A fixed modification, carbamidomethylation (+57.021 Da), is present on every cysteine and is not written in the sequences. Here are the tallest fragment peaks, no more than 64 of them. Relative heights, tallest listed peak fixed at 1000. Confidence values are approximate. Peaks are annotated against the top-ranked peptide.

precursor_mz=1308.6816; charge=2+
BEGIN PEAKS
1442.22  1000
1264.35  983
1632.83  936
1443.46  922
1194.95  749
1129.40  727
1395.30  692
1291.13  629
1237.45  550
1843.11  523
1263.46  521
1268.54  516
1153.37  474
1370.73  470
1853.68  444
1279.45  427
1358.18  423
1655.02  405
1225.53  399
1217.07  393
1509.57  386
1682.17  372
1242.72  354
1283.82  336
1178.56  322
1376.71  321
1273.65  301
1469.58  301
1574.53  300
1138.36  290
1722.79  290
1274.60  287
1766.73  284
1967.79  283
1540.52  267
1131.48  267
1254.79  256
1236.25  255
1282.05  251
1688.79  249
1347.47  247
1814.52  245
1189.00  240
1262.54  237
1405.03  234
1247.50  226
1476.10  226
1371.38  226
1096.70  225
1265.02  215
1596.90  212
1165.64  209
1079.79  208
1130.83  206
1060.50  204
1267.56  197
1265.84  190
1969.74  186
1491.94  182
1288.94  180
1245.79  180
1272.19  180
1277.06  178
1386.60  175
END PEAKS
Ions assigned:
1469.58: y12
1766.73: y15 +ILA
1967.79: y18 +GGS
1165.64: y9-NH3
Putative peptide: YSVWIGGSILASLSTFQQMWITK [high]
PTMs: none | Elemental formula: C123H186N28O33S | Precursor mass error: +1.1 ppm | Bond coverage: 3 of 22 | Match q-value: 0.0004 | Measured neutral mass: 2615.349 Da

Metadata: Cleavage enzyme: trypsin. Fragmentation type: CID. Expect fragment mass errors of up to 0.5 m/z.